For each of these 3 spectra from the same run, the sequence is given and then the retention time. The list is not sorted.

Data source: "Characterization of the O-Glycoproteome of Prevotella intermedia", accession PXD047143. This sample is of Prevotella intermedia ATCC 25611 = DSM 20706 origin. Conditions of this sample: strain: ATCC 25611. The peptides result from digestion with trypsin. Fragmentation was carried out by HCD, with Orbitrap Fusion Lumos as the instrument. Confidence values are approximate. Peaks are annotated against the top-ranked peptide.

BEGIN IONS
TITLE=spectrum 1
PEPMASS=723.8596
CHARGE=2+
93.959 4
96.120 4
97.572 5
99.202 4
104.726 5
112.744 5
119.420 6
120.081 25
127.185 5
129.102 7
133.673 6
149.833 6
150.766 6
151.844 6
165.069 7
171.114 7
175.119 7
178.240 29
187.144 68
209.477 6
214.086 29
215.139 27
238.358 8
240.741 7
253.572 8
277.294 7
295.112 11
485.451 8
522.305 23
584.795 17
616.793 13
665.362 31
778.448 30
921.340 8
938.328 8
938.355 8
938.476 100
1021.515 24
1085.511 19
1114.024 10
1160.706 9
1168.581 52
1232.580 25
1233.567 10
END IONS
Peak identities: 175.119 -> y1; 522.305 -> y4; 665.362 -> y5; 778.448 -> y6; 938.476 -> y7; 1085.511 -> y8; 1232.580 -> y9; 616.793 -> y9^2; 215.139 -> b2; 1021.515 -> y8-CH4SO; 1168.581 -> y9-CH4SO; 584.795 -> y9-CH4SO^2; 187.144 -> a2; 295.112 -> int FM[+15.9949]; 120.081 -> F immonium
Best hit: TIFM[+15.9949]C[+57.0215]IE[+14.0157]SLFR - probable, 90%
RT: 58.5 min

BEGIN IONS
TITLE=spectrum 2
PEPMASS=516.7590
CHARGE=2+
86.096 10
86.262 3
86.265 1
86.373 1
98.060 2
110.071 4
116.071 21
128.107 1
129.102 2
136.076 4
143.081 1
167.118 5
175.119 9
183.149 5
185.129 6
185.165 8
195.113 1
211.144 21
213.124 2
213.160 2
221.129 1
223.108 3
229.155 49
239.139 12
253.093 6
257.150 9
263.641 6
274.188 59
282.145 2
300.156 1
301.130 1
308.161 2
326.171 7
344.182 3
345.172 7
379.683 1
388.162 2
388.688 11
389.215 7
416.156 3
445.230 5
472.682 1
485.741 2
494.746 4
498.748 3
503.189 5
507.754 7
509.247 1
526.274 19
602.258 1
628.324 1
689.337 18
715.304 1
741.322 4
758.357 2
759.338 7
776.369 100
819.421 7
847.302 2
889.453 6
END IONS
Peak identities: 175.119 -> y1; 274.188 -> y2; 389.215 -> y3; 526.274 -> y4; 263.641 -> y4^2; 689.337 -> y5; 345.172 -> y5^2; 776.369 -> y6; 388.688 -> y6^2; 889.453 -> y7; 445.230 -> y7^2; 257.150 -> b2; 344.182 -> b3; 759.338 -> b6; 509.247 -> y4-NH3; 758.357 -> y6-H2O; 379.683 -> y6-H2O^2; 239.139 -> b2-H2O; 326.171 -> b3-H2O; 741.322 -> b6-H2O; 116.071 -> a1; 229.155 -> a2; 507.754 -> precursor-H2O^2; 253.093 -> int HD; 301.130 -> int YH; 388.162 -> int SYH; 416.156 -> int YHD; 503.189 -> int SYHD; 86.096 -> L/I immonium; 110.071 -> H immonium; 136.076 -> Y immonium
Best hit: [+42.0106]-TLSYHDVR - probable, 90%
RT: 25.9 min

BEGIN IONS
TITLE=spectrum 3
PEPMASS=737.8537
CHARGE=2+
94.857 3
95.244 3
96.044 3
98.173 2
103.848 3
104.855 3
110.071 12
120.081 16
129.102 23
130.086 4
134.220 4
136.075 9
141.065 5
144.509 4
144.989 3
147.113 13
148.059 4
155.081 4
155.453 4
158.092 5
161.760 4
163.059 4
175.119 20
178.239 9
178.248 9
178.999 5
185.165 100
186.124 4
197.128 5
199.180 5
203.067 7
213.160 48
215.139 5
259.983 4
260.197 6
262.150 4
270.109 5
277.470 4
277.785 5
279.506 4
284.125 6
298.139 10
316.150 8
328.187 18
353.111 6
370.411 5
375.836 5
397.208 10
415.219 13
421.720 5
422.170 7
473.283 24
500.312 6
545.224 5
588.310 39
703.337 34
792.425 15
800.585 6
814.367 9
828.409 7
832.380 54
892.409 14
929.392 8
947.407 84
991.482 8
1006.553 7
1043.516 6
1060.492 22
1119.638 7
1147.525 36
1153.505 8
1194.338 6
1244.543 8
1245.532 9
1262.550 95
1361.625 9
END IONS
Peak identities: 175.119 -> y1; 473.283 -> y4; 588.310 -> y5; 703.337 -> y6; 832.380 -> y7; 947.407 -> y8; 1060.492 -> y9; 1147.525 -> y10; 1262.550 -> y11; 1361.625 -> y12; 213.160 -> b2; 328.187 -> b3; 415.219 -> b4; 158.092 -> y1-NH3; 814.367 -> y7-H2O; 929.392 -> y8-H2O; 1244.543 -> y11-H2O; 1245.532 -> y11-NH3; 397.208 -> b4-H2O; 185.165 -> a2; 203.067 -> int DS; 298.139 -> int DSL-H2O; 316.150 -> int DSL
Best hit: LVDSLDEN[+0.9840]DNLAR - confident, 99%
RT: 34.4 min